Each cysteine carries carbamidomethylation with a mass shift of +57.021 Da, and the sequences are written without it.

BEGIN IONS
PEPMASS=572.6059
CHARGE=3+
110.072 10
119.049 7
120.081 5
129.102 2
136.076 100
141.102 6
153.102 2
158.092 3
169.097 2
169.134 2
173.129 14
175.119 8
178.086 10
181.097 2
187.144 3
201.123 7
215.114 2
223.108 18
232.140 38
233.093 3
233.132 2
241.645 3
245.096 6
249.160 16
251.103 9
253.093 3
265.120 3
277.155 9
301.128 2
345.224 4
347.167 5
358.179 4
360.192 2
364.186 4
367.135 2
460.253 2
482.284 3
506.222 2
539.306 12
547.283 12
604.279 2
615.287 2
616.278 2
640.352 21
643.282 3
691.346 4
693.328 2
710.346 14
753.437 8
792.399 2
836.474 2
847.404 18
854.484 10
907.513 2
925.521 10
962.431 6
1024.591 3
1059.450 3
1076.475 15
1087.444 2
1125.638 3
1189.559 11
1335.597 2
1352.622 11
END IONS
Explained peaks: 175.119 y1, 232.140 y2, 347.167 y3, 460.253 y4, 547.283 y5, 710.346 y6, 847.404 y7, 962.431 y8, 1076.475 y9, 1189.559 y10, 1352.622 y11, 251.103 b2, 364.186 b3, 158.092 y1-NH3, 215.114 y2-NH3, 1059.450 y9-NH3, 1335.597 y11-NH3, 233.093 b2-H2O, 223.108 a2, 173.129 int. SI-CO, 201.123 int. SI, 249.160 int. IY-CO, 253.093 int. DH, 277.155 int. IY, 301.128 int. HY, 367.135 int. NDH, 506.222 int. YLND, 110.072 immonium H, 136.076 immonium Y
Best hit: YSIYLNDHYSIDGR (confidence 60%); else YSLYLNDHYSIDGR (confidence 40%)
Neutral mass: 1714.796 Da

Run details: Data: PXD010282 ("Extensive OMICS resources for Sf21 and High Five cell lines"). Species in the dataset: Spodoptera frugiperda and Trichoplusia ni. Recorded for this sample: strain: Sf21; material: cells; extract: tryptic peptides, high pH reversed-phase prefractionated; method: MaxQuant Andromeda peak list, HCD FTMS. enzyme=trypsin. These are deconvoluted peaks, so an ion of higher charge, the precursor included, can appear at its 1+ m/z.